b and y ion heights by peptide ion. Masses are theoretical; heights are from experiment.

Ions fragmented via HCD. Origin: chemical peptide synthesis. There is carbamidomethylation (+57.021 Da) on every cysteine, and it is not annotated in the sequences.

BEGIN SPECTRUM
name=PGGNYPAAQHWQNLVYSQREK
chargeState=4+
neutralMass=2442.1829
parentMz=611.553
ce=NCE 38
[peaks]
(147.113,0.20) [y1]
(155.081,0.17) [b2]
(212.103,0.12) [b3]
(324.177,0.04) [y5²⁺]
(326.146,0.27) [b4]
(405.709,0.11) [y6²⁺]
(432.257,0.04) [y3]
(489.209,0.35) [b5]
(497.230,0.09) [b10²⁺]
(560.315,0.06) [y4]
(590.270,0.08) [b11²⁺]
(647.347,0.45) [y5]
(654.299,0.18) [b12²⁺]
(657.299,0.08) [b7]
(711.321,0.33) [b13²⁺]
(728.336,0.05) [b8]
(767.863,0.05) [b14²⁺]
(794.405,0.14) [y12²⁺]
(810.410,1.00) [y6]
(856.395,0.06) [b9]
(909.479,0.27) [y7]
(929.471,0.05) [y15²⁺]
(977.998,0.08) [y16²⁺]
(1136.606,0.06) [y9]
(1264.664,0.04) [y10]
(1450.744,0.05) [y11]
END SPECTRUM

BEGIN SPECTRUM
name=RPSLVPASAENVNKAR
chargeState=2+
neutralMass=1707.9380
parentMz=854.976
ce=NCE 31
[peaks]
(175.119,0.91) [y1]
(246.156,0.10) [y2]
(254.161,0.17) [b2]
(374.251,0.09) [y3]
(454.277,0.11) [b4]
(488.294,0.06) [y4]
(504.777,0.06) [b10²⁺]
(553.346,0.45) [b5]
(561.799,0.07) [b11²⁺]
(578.807,0.10) [y11²⁺]
(587.362,0.09) [y5]
(611.333,0.07) [b12²⁺]
(701.405,0.43) [y6]
(721.436,0.11) [b7]
(767.920,0.30) [b15²⁺]
(776.926,0.18) [y15²⁺]
(808.468,0.09) [b8]
(879.505,0.06) [b9]
(901.485,0.08) [y8]
(988.517,0.06) [y9]
(1008.547,0.42) [b10]
(1122.590,0.21) [b11]
(1156.607,1.00) [y11]
(1221.659,0.16) [b12]
(1255.675,0.19) [y12]
(1335.702,0.18) [b13]
(1368.759,0.08) [y13]
(1455.791,0.10) [y14]
(1463.797,0.06) [b14]
(1534.834,0.28) [b15]
(1552.844,0.52) [y15]
END SPECTRUM

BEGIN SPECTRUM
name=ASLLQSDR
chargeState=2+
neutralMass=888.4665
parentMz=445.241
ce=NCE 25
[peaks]
(159.076,0.15) [b2]
(175.119,0.05) [y1]
(253.122,0.02) [y4²⁺]
(272.160,0.26) [b3]
(290.146,0.03) [y2]
(309.664,0.11) [y5²⁺]
(366.206,0.28) [y6²⁺]
(377.178,0.33) [y3]
(385.245,0.11) [b4]
(409.722,0.09) [y7²⁺]
(505.237,1.00) [y4]
(513.303,0.02) [b5]
(618.321,0.75) [y5]
(715.362,0.01) [b7]
(731.405,0.23) [y6]
(818.437,0.05) [y7]
END SPECTRUM

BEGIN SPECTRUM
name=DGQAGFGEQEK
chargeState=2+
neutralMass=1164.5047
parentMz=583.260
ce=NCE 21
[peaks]
(147.113,0.12) [y1]
(173.056,0.10) [b2]
(276.155,0.07) [y2]
(301.114,0.56) [b3]
(372.151,0.41) [b4]
(404.214,0.03) [y3]
(429.173,0.11) [b5]
(497.235,0.19) [y9²⁺]
(525.746,0.05) [y10²⁺]
(533.257,0.08) [y4]
(576.241,0.18) [b6]
(590.278,0.52) [y5]
(737.346,0.27) [y6]
(794.368,1.00) [y7]
(865.405,0.79) [y8]
(1019.406,0.04) [b10]
END SPECTRUM

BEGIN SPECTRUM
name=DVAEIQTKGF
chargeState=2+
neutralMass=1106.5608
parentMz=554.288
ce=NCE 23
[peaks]
(166.086,0.13) [y1]
(215.103,0.60) [b2]
(223.108,0.28) [y2]
(286.140,0.26) [b3]
(347.200,0.06) [y6²⁺]
(351.203,0.09) [y3]
(411.721,0.01) [y7²⁺]
(415.182,0.42) [b4]
(443.237,0.02) [b8²⁺]
(447.240,0.32) [y8²⁺]
(452.250,0.21) [y4]
(471.748,0.05) [b9²⁺]
(496.774,0.02) [y9²⁺]
(528.266,0.17) [b5]
(580.309,0.40) [y5]
(656.325,0.07) [b6]
(693.393,0.50) [y6]
(757.373,0.11) [b7]
(822.436,0.40) [y7]
(885.468,0.14) [b8]
(893.473,1.00) [y8]
(942.489,0.16) [b9]
END SPECTRUM

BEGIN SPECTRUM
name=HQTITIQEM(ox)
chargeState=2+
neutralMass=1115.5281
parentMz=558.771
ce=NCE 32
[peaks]
(166.053,1.00) [y1]
(295.096,0.11) [y2]
(411.727,0.26) [b7²⁺]
(476.248,0.38) [b8²⁺]
(822.447,0.35) [b7]
(951.489,0.50) [b8]
END SPECTRUM

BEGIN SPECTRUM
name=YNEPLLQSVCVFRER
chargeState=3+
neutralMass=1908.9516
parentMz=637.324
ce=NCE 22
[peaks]
(175.119,0.01) [y1]
(278.114,0.29) [b2]
(407.156,0.22) [b3]
(433.719,0.01) [y6²⁺]
(483.253,0.01) [y7²⁺]
(504.209,0.01) [b4]
(526.769,0.05) [y8²⁺]
(590.798,0.10) [y9²⁺]
(617.293,0.01) [b5]
(647.340,0.08) [y10²⁺]
(703.882,0.09) [y11²⁺]
(730.377,0.01) [b6]
(752.409,1.00) [y12²⁺]
(816.930,0.42) [y13²⁺]
(858.436,0.01) [b7]
(866.430,0.01) [y6]
(873.951,0.13) [y14²⁺]
END SPECTRUM

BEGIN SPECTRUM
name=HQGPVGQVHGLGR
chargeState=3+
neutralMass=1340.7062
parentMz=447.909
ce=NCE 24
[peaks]
(175.119,0.08) [y1]
(232.140,0.05) [y2]
(266.125,0.39) [b2]
(270.156,0.31) [y5²⁺]
(319.690,0.05) [y6²⁺]
(323.146,0.06) [b3]
(352.677,0.05) [b7²⁺]
(402.246,0.38) [y4]
(412.230,0.13) [y8²⁺]
(420.199,0.04) [b4]
(470.741,0.12) [b9²⁺]
(510.291,0.18) [y10²⁺]
(519.267,0.11) [b5]
(538.802,1.00) [y11²⁺]
(539.305,1.00) [y5]
(576.289,0.04) [b6]
(602.831,0.23) [y12²⁺]
(638.373,0.13) [y6]
(704.347,0.22) [b7]
(803.416,0.12) [b8]
(823.453,0.07) [y8]
END SPECTRUM

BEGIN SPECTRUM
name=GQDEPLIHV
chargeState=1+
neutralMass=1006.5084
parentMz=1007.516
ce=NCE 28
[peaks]
(255.145,0.98) [y2]
(368.229,0.49) [y3]
(578.366,1.00) [y5]
(640.294,0.32) [b6]
(707.409,0.18) [y6]
(753.378,0.83) [b7]
(890.437,0.74) [b8]
END SPECTRUM

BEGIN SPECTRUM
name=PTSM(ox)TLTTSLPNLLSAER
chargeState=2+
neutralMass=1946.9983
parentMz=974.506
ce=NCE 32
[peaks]
(175.119,0.12) [y1]
(199.108,0.07) [b2]
(286.140,0.07) [b3]
(304.162,0.02) [y2]
(375.199,0.05) [y3]
(433.175,0.13) [b4]
(462.231,0.16) [y4]
(534.223,0.07) [b5]
(575.315,0.11) [y5]
(647.307,0.08) [b6]
(688.399,0.03) [y6]
(748.355,0.03) [b7]
(802.442,0.03) [y7]
(849.402,0.02) [b8]
(899.495,1.00) [y8]
(936.434,0.03) [b9]
(1012.579,0.24) [y9]
(1099.611,0.41) [y10]
(1200.658,0.49) [y11]
(1301.706,0.81) [y12]
(1414.790,0.28) [y13]
(1515.838,0.22) [y14]
(1662.873,0.01) [y15]
END SPECTRUM